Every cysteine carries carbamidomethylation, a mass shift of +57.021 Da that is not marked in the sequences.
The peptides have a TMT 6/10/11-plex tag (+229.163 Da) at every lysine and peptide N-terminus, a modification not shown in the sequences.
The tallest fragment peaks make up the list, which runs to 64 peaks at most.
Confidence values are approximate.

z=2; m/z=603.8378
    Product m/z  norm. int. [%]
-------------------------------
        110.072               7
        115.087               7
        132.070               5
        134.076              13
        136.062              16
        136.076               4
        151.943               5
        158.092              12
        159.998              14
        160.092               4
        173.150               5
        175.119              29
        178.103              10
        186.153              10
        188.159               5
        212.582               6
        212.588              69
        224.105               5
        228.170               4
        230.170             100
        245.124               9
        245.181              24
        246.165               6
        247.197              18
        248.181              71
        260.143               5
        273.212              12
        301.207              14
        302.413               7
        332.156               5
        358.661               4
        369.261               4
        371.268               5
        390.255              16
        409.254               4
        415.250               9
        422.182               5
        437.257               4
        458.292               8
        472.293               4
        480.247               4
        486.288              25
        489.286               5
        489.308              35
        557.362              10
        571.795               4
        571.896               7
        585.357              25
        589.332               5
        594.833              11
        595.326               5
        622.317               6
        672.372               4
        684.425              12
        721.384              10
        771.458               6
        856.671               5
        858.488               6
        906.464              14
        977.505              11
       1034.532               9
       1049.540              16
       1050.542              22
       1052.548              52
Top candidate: ANAVVSSSSR - confident, 99%
Elemental formula: C46[13C]4H88N15[15N]O18 | Calculated mass: 1205.6567 Da | Precursor error: +3.6 ppm | Share of listed intensity explained: 37% | Residues the ladder does not order: none
Labelled peaks: 158.092 y1-NH3 | 175.119 y1 | 230.170 cleaved tag | 245.124 y2-NH3 | 273.212 a1 | 301.207 b1 | 332.156 y3-NH3 | 415.250 b2 | 458.292 a3 | 486.288 b3 | 557.362 a4 | 585.357 b4 | 594.833 p-H2O 2+ | 595.326 p-NH3 2+ | 622.317 y6 | 684.425 b5 | 721.384 y7 | 771.458 b6 | 858.488 b7 | 906.464 y9

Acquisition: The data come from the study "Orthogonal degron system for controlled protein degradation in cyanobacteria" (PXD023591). The sample was sourced from Synechococcus elongatus PCC 7942 = FACHB-805. Recorded for this sample: strain: PCC 7942; method: TMT labelling, nanoLC-MS/MS Q Exactive HF-X, HCD DDA; mixed conditions: uninduced, 2 h induced, 4 h induced degron system (3 replicates each). For digestion, trypsin was used.